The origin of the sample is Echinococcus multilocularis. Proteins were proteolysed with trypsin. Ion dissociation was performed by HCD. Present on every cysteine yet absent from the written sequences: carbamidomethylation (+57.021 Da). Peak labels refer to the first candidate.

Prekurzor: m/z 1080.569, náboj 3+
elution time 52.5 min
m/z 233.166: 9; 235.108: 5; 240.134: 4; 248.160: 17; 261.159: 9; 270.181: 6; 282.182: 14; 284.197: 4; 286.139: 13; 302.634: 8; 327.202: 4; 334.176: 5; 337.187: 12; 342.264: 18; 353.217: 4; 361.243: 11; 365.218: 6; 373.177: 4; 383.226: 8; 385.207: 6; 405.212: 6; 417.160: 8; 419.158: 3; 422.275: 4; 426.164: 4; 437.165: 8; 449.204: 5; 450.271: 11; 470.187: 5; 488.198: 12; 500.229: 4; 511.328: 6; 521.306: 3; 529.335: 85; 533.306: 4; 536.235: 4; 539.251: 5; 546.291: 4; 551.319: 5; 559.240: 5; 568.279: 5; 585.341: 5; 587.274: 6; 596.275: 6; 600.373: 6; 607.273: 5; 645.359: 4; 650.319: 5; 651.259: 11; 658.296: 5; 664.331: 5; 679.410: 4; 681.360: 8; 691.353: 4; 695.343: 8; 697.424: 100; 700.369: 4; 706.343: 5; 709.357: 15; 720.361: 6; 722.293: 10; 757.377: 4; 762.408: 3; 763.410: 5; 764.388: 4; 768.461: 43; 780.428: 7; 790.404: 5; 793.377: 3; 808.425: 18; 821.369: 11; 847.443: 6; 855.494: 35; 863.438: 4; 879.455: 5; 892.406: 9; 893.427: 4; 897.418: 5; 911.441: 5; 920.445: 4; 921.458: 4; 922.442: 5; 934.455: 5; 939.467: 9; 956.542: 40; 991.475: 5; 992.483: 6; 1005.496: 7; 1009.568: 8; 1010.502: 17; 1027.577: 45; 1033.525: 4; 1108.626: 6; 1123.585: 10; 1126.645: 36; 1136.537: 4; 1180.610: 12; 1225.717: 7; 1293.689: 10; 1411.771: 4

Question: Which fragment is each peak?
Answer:
m/z 248.160: y2
m/z 361.243: y3
m/z 529.335: y5
m/z 600.373: y6
m/z 697.424: y7
m/z 768.461: y8
m/z 855.494: y9
m/z 956.542: y10
m/z 1027.577: y11
m/z 1126.645: y12
m/z 1225.717: y13
m/z 1411.771: y15
m/z 261.159: b2
m/z 539.251: b4
m/z 596.275: b5
m/z 709.357: b6
m/z 808.425: b7
m/z 939.467: b8
m/z 1010.502: b9
m/z 1123.585: b10
m/z 1180.610: b11
m/z 1293.689: b12
m/z 511.328: y5-H2O
m/z 679.410: y7-H2O
m/z 1009.568: y11-H2O
m/z 1108.626: y12-H2O
m/z 921.458: b8-H2O
m/z 992.483: b9-H2O
m/z 233.166: a2
m/z 568.279: a5
m/z 681.360: a6
m/z 780.428: a7
m/z 235.108: internal-YA
m/z 240.134: internal-APA
m/z 270.181: internal-GLV
m/z 282.182: internal-PAL
m/z 284.197: internal-LGI
m/z 286.139: internal-DGL
m/z 334.176: internal-GIY
m/z 337.187: internal-APAP
m/z 353.217: internal-APAL
m/z 383.226: internal-PALT
m/z 385.207: internal-DGLV
m/z 405.212: internal-GIYA
m/z 417.160: internal-SDVD
m/z 426.164: internal-FYD
m/z 437.165: internal-YASD
m/z 449.204: internal-YDGL
m/z 450.271: internal-PAPAL
m/z 551.319: internal-PAPALT

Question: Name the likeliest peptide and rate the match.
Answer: LFYDGLVMALGIYASDVDAVVATSAPAPALTK (prob. 99%)

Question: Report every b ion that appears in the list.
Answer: b2, b4, b5, b6, b7, b8, b9, b10, b11 and b12.

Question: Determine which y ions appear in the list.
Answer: y2, y3, y5, y6, y7, y8, y9, y10, y11, y12, y13 and y15.